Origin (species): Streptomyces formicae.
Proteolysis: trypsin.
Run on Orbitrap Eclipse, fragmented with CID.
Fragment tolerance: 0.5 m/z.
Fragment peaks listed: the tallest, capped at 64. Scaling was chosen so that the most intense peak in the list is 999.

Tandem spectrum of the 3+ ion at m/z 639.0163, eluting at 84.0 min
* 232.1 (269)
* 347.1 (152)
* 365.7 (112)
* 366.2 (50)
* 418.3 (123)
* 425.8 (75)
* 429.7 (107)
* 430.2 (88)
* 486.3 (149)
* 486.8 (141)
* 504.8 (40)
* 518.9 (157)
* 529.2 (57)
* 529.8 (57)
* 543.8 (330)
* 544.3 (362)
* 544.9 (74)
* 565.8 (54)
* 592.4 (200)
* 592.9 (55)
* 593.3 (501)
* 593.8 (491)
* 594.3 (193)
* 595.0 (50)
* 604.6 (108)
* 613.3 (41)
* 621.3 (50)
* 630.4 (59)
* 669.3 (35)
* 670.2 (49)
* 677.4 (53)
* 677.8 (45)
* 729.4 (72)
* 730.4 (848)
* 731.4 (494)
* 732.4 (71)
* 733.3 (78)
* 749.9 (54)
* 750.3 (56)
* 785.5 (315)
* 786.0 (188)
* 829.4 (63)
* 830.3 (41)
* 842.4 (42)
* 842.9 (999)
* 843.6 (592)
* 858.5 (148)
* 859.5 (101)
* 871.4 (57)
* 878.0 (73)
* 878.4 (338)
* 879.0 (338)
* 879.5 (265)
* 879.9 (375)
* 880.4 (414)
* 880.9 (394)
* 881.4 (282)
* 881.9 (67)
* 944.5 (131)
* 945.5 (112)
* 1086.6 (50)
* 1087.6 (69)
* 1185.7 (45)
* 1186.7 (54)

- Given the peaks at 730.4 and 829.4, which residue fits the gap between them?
  The difference is 99.0, which corresponds to valine (V), residue mass 99.1.

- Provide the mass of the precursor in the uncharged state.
  M = (m/z − 1.00728) × 3 = 1914.027 Da.

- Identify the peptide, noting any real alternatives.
  (+304.21)-LPDVELDVPESELR
Certainty: almost certain, 99%

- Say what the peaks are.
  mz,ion
730.4,y6
593.3,b8++
731.4,y6 13C
543.8,b7++
486.3,y4-H2O or b6++
858.5,b5
944.5,y8
418.3,b1
365.7,y6++ or b4++
429.7,b5++
859.5,b5 13C
729.4,b4
829.4,y7
630.4,b3
529.2,y9++
1186.7,y10
1086.6,b7
1185.7,b8
830.3,y7 13C

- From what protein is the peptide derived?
  Putative cytochrome P450 (KY5_1426c, A0A291Q4Q3), residues 391 to 404.